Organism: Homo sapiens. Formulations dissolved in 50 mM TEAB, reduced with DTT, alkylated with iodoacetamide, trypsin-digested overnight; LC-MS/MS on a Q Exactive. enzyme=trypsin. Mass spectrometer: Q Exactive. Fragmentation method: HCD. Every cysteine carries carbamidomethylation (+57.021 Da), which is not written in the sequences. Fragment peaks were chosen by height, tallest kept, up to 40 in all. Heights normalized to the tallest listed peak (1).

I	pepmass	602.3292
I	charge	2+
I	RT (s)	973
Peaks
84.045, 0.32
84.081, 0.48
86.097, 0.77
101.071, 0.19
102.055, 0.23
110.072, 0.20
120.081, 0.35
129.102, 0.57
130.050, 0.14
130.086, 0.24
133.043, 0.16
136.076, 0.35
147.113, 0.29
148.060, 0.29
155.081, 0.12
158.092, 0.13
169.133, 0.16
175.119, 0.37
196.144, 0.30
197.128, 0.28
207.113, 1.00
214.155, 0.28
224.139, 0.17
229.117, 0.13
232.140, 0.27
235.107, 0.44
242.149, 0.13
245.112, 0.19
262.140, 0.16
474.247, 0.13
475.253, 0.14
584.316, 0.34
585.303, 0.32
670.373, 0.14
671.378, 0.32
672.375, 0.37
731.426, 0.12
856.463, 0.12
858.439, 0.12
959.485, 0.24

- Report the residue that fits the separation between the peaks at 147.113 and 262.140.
  Gap of 115.027 observed, consistent with residue mass 115.027 for aspartate (D).

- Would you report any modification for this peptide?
  Nope.

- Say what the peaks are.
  {"84.08": "imm(K-NH3)", "86.10": "imm(L/I)", "120.08": "imm(F)", "129.10": "y1-H2O+", "130.09": "y1-NH3+", "147.11": "y1+", "207.11": "a2+", "235.11": "b2+", "245.11": "y2-NH3+", "262.14": "y2+", "731.43": "b6+", "856.46": "y7+"}

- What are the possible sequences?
  - SFLLRNPNDK (0.99)

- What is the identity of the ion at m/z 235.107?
  m/z 235.107 = b2+; the first 2 residues (SF), charge 1+.

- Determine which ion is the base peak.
  The peak at m/z 207.113 is assigned to a2+, which represents the first 2 residues (SF), charge 1+, minus CO.

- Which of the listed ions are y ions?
  y1, y2 and y7.

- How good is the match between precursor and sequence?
  Taking 602.3277 as the calculated m/z, the error equals +2.6 ppm.